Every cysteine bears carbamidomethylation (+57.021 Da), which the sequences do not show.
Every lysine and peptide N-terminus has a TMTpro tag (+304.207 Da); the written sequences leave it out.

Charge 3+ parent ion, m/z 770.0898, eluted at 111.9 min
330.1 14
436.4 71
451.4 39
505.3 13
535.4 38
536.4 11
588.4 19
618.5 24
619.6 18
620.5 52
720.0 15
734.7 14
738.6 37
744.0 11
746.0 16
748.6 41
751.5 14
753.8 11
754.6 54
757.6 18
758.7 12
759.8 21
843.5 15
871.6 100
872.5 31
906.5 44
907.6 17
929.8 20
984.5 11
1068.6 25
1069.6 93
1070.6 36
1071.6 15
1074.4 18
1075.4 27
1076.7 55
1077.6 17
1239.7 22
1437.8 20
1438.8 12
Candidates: {"SILCQYPASLPDAHK": 0.99}
Molecular formula: C91[13C]14H168N22[15N]4O29S; Calculated mass: 2307.2542 Da; Error: -2.9 ppm; Cleavages seen: 8 of 14; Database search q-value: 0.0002; Protein match: HAUS augmin-like complex subunit 6 (HAUS6, Q7Z4H7); Organism: Homo sapiens; Order not shown by the fragments: S1-I2, C4-Q5, P7-S9, P11-A13
Identified fragments:
y1	451.4
y2	588.4
y5	871.6
y5²⁺	436.4
y6	984.5
y9	1239.7
y9²⁺	620.5
b2	505.3
b3	618.5
b5	906.5
b6	1069.6
b6²⁺	535.4
b10	1437.8
b14²⁺	929.8
y5+i	872.5
b5+i	907.6
b6+i	1070.6
b10+i	1438.8

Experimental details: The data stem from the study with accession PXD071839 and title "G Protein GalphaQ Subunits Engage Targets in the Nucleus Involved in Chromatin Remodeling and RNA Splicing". In terms of species, the sample is from Homo sapiens. Biotin labeling (500 µM, 1 h), streptavidin pulldown, on-bead trypsin digestion, TMT10plex labeling, high-pH reversed-phase fractionation into 8 fractions; nano-LC C18 on Orbitrap Fusion with multinotch SPS-MS3; Proteome Discoverer 2.4. Sample details: strain: HEK293A; material: cells; extract: streptavidin pulldown of biotinylated proteins; multiplexed conditions: Galphaq(Q209L)-TurboID, Galphaq(wild type)-TurboID, TurboID-CaaX control. Protease: trypsin. The measurements used Orbitrap Fusion as the mass spectrometer and CID for fragmentation. Expect fragment mass errors of up to 0.5 m/z.